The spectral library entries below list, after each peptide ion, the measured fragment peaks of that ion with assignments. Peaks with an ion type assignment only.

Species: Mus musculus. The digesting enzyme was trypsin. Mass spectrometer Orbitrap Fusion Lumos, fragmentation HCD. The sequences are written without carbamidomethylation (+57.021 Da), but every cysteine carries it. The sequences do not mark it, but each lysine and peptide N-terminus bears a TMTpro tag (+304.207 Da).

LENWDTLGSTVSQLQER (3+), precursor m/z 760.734
159.092(51) imm(W) | 175.119(21) y(1)+ | 216.098(8) int(SQ) | 217.082(8) int(DT) | 302.114(8) int(WD)
304.162(10) y(2)+ | 418.299(31) b(1)+ | 432.221(15) y(3)+ | 545.305(17) y(4)+ | 547.343(32) b(2)+
661.386(100) b(3)+ | 673.364(17) y(5)+ | 819.472(8) a(4)+ | 847.465(22) b(4)+ | 859.465(39) y(7)+
960.512(24) y(8)+ | 962.493(44) b(5)+ | 1045.530(35) b(6)-H2O+ | 1047.544(29) y(9)+ | 1063.540(30) b(6)+
1086.557(10) y(10)-H2O+ | 1104.566(82) y(10)+ | 1217.650(12) y(11)+
Reliability: confident